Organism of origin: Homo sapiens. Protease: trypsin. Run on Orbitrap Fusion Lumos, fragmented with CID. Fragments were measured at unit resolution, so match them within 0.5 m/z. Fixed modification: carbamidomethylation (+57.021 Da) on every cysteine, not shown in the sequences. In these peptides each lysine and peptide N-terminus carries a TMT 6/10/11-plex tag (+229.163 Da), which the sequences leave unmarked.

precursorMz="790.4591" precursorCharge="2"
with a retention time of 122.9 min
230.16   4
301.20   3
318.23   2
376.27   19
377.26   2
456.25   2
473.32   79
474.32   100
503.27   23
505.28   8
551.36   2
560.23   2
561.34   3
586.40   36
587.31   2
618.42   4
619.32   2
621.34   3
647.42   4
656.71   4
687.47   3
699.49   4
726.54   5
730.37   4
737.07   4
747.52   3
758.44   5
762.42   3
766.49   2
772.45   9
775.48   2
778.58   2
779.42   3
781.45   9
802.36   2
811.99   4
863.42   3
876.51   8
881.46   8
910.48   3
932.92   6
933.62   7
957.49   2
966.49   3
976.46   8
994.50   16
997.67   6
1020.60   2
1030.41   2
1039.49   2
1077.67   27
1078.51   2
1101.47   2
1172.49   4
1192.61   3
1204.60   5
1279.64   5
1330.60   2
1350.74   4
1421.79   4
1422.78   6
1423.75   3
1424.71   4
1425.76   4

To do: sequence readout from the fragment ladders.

The uncharged mass of the precursor at m/z 790.4591 (2+) is 1578.904 Da.

y series read C-terminus first; origin at water plus a proton (19.018):
y1 376.27: +357.25 = K(+229.16)
y3 586.40: +210.13 = a gap that may be L/I + P (this step gives no order)
y4 699.49: +113.09 = L/I
y6 933.62: +234.13 = a gap that may be A + Y, or F + S, or H + P, or M(+15.99) + S (this step gives no order)
y7 1020.60: +86.98 = S
y8 1077.67: +57.07 = G
y9 1192.61: +114.94 = D
y10 1279.64: +87.03 = S
From the end of the y ladder to the whole peptide (MH+): 300.27 = A with the terminal +229.16

b series, N-terminal end first, starting from the mass of a proton (1.007):
b1 301.20: +300.19 = A with the terminal +229.16
b3 503.27: +202.07 = a gap that may be A + M, or D + S, or T + T (this step gives no order)
b4 560.23: +56.96 = G
b5 647.42: +87.19 = S
b7 881.46: +234.04 = a gap that may be A + Y, or F + S, or H + P, or M(+15.99) + S (this step gives no order)
b8 994.50: +113.04 = L/I
b10 1204.60: +210.10 = a gap that may be L/I + P (this step gives no order)
From the final b ion to the full peptide (MH+, water subtracted): 357.30 = K(+229.16)

So far the sequence reads ASDGS[gap 234.04]L[gap 210.10]K, with masses in place of the unread parts. Any L could be I.

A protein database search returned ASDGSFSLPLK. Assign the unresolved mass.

FS accounts for the 234.04 gap (calc. 234.100).
PL accounts for the 210.10 gap (calc. 210.137).
Whole peptide: calculated 1578.902 Da, measured 1578.904.

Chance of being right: 99%
Interpreted peaks: {"301.20": "b1", "376.27": "y1", "377.26": "y1 13C", "503.27": "b3", "560.23": "b4", "586.40": "y3", "587.31": "y3 13C", "647.42": "b5", "699.49": "y4", "781.45": "precursor-H2O^2", "863.42": "b7-H2O", "881.46": "b7", "933.62": "y6", "966.49": "a8", "976.46": "b8-H2O", "994.50": "b8", "1020.60": "y7", "1077.67": "y8", "1078.51": "y8 13C", "1192.61": "y9", "1204.60": "b10", "1279.64": "y10"}